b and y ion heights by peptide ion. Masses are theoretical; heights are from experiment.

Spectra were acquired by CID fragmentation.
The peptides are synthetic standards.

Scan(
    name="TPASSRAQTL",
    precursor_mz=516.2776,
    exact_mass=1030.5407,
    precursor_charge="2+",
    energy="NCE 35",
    mass_to_charge=np.array([199.108, 233.150, 270.145, 300.659, 336.177, 338.193, 357.177, 361.208, 381.709, 400.206, 417.227, 444.209, 450.730, 465.754, 588.346, 600.310, 671.347, 675.378, 762.410, 799.406, 833.448, 900.453, 930.500]),
    rel=np.array([15, 23, 16, 1, 2, 1, 8, 2, 1, 24, 9, 2, 63, 100, 7, 10, 9, 27, 46, 40, 46, 4, 3]),
    assignment=["b2", "y2", "b3", "b6++", "b7++", "y6++", "b4", "y3", "y7++", "b8++", "y8++", "b5", "b9++", "y9++", "y5", "b6", "b7", "y6", "y7", "b8", "y8", "b9", "y9"]
)

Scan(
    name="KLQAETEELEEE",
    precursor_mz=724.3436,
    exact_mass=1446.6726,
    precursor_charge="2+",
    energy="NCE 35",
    mass_to_charge=np.array([242.186, 277.103, 336.190, 370.245, 406.146, 441.282, 465.232, 519.230, 521.774, 570.325, 586.296, 648.272, 650.817, 671.372, 777.315, 800.415, 878.363, 929.457, 1007.405, 1042.542, 1078.442, 1171.584, 1206.501, 1300.627, 1319.585]),
    rel=np.array([1, 11, 1, 9, 7, 6, 1, 10, 5, 23, 28, 8, 100, 10, 6, 14, 14, 26, 4, 57, 7, 75, 3, 12, 1]),
    assignment=["b2", "y2", "b6++", "b3", "y3", "b4", "b8++", "y4", "b9++", "b5", "b10++", "y5", "b11++", "b6", "y6", "b7", "y7", "b8", "y8", "b9", "y9", "b10", "y10", "b11", "y11"]
)

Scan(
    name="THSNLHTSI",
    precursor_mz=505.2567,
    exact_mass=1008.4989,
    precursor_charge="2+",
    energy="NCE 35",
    mass_to_charge=np.array([219.134, 229.124, 239.114, 277.140, 320.182, 326.146, 345.670, 396.193, 439.709, 440.189, 454.733, 457.241, 553.273, 570.325, 684.367, 690.332, 771.400, 791.379, 878.411]),
    rel=np.array([17, 1, 67, 1, 11, 8, 13, 84, 83, 22, 37, 19, 22, 5, 9, 40, 100, 20, 2]),
    assignment=["y2", "y4++", "b2", "b5++", "y3", "b3", "b6++", "b7++", "b8++", "b4", "y8++", "y4", "b5", "y5", "y6", "b6", "y7", "b7", "b8"]
)

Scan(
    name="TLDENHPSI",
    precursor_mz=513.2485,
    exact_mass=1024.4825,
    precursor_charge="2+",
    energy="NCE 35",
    mass_to_charge=np.array([215.139, 219.134, 227.126, 284.148, 316.187, 330.166, 404.185, 406.183, 447.701, 453.246, 459.209, 462.725, 567.289, 573.251, 696.331, 710.310, 807.363, 811.358, 894.395, 924.442]),
    rel=np.array([21, 1, 1, 1, 6, 6, 4, 3, 10, 3, 3, 5, 6, 1, 9, 7, 1, 100, 2, 1]),
    assignment=["b2", "y2", "y4++", "y5++", "y3", "b3", "b7++", "y7++", "b8++", "y4", "b4", "y8++", "y5", "b5", "y6", "b6", "b7", "y7", "b8", "y8"]
)